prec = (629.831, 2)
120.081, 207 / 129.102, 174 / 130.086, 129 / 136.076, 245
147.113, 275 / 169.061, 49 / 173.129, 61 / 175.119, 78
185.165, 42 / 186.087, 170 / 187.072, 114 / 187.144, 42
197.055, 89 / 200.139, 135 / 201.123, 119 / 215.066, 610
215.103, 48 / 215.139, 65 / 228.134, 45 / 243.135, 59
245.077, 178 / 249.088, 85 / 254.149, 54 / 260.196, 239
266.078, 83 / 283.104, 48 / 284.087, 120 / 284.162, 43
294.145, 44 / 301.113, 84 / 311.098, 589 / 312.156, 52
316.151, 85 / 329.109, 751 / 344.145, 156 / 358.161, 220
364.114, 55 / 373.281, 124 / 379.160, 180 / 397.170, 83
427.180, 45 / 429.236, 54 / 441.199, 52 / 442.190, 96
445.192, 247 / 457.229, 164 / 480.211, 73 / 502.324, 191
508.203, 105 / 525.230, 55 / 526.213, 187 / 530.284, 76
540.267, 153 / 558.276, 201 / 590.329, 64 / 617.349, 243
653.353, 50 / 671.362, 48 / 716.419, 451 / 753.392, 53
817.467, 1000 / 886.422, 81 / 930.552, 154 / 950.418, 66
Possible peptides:
  (fo)-DANITVDELIK | 85%
Modified residues: formylation on the N-terminus; Formula: C54H91N13O21; Theoretical neutral mass: 1257.6452 Da; Matched intensity: 74%; Bonds covered: 9 of 10; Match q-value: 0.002; From protein: Elongation factor Ts, mitochondrial (tsf, A0A6B7IKG3); Order not shown by the fragments: D1-A2
Peak assignments:
m/z 817.467: y7
m/z 329.109: b3
m/z 215.066: b2
m/z 311.098: b3-H2O
m/z 716.419: y6
m/z 147.113: y1
m/z 445.192: int(TVDE)
m/z 617.349: y5
m/z 260.196: y2
m/z 358.161: int(DEL)
m/z 502.324: y4
m/z 526.213: b5-NH3
m/z 245.077: int(DE)
m/z 129.102: y1-H2O
m/z 186.087: int(AN)
m/z 457.229: int(VDEL)
m/z 344.145: int(VDE)
m/z 930.552: y8
m/z 200.139: int(NI-CO)
m/z 130.086: y1-NH3
m/z 373.281: y3
m/z 201.123: int(TV)
m/z 187.072: a2
m/z 442.190: b4
m/z 197.055: b2-H2O
m/z 316.151: int(TVD)
m/z 301.113: a3
m/z 215.139: int(IT)
m/z 173.129: int(TV-CO)
m/z 243.135: int(EL)
m/z 525.230: b5-H2O
m/z 429.236: int(ITVD)
m/z 215.103: int(VD)
m/z 228.134: int(NI)
m/z 187.144: int(IT-CO)

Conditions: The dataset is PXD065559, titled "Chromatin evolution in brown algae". Nuclei isolation and acid extraction of histones, TCA precipitation, short run on 14% SDS-PAGE, in-gel trypsin digestion; nanoLC-MS/MS on C18 with Orbitrap Astral (DDA, HCD) or Orbitrap Exploris 480. The sample: organism: Undaria pinnatifida; medium: Provasoli enriched seawater; extract: acid-extracted histones, in-gel trypsin digest; method: Orbitrap Astral, data-dependent acquisition. Proteins were digested with trypsin. Fragmentation | HCD.